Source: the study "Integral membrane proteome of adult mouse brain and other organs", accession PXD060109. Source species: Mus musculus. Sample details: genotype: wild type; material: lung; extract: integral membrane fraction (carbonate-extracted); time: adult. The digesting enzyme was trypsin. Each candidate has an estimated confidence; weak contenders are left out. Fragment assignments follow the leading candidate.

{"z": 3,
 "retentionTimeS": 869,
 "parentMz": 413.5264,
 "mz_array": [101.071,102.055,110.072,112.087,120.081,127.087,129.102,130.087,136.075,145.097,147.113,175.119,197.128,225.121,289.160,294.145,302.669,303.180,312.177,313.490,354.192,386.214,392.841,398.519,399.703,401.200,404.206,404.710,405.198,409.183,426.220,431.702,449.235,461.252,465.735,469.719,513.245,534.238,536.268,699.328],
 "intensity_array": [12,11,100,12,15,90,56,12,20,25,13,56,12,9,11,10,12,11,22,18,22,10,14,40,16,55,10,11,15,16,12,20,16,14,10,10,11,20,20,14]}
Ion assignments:
m/z 175.12: y(1) +R
m/z 312.18: y(2) +H
m/z 449.24: y(3) +H
m/z 225.12: y(3)(2+)
m/z 536.27: y(4) +S
m/z 699.33: y(5) +Y
m/z 534.24: y(8)-NH3(2+)
m/z 127.09: a(1)
m/z 101.07: Q immonium
m/z 102.06: E immonium
m/z 110.07: H immonium
m/z 112.09: R-NH3 immonium
m/z 136.08: Y immonium
Peptide: [Carbamidomethyl]-PQEQYSHHR
Certainty: likely, 65%
Other contenders: PQE[Carbamidomethyl]QYSHHR, long shot, 5%; anything else, long shot, 30%
Precursor neutral mass: 1237.557 Da